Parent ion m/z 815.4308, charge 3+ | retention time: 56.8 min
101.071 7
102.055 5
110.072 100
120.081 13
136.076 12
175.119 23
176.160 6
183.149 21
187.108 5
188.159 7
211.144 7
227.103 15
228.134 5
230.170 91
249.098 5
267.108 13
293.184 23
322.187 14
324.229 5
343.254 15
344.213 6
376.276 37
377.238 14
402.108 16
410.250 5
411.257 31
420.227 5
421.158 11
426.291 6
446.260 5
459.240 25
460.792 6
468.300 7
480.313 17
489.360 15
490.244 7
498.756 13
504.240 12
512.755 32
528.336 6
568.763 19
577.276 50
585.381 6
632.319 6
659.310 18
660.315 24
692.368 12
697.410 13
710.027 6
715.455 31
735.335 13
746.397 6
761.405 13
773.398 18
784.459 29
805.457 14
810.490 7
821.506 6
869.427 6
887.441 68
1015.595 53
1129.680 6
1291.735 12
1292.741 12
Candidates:
* [TMT6plex]-NDNSLNHEYLPILGLAEFR (99%)
Calculated mass: 2443.2699 Da
Error: +0.3 ppm
Intensity explained: 61%
Cleavages seen: 12 of 18
Protein match: Aspartate aminotransferase, cytoplasmic (Got1, P05201)
Taxon: Mus musculus
Precursor neutral mass: 2443.271 Da
Peptide ends: one end was not made by the enzyme
Residues whose order the peaks leave open: N3-S4, Y9-L10, P11-I12, G14-E17
Ions assigned: 102.055 (Imm-E) | 110.072 (Imm-H) | 120.081 (Imm-F) | 136.076 (Imm-Y) | 175.119 (y1) | 183.149 (LP-CO internal) | 211.144 (LP internal) | 228.134 (LN internal) | 230.170 (tag ion) | 249.098 (HE-H2O internal) | 267.108 (HE internal) | 322.187 (y2) | 324.229 (LPI internal) | 344.213 (b1) | 459.240 (b2) | 504.240 (b7-NH3 2+) | 512.755 (b7 2+) | 568.763 (b8-NH3 2+) | 577.276 (b8 2+) | 632.319 (a4) | 660.315 (b4) | 692.368 (y6) | 773.398 (b5) | 805.457 (y7) | 869.427 (b6-H2O) | 887.441 (b6) | 1015.595 (y9) | 1291.735 (y11) | 1292.741 (y11 isotope)

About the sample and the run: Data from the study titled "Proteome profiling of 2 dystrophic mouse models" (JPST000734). Origin (species): Mus musculus. The sample: strain: C57BL/6 background; material: tibialis anterior muscle; health: mixed: healthy and Duchenne muscular dystrophy models; multiplexed genotypes: wild type, mdx, mdx52 (3 mice each); fraction: IEF fraction 53. Protein cleavage by trypsin. Spectra from Q Exactive, fragmentation method HCD.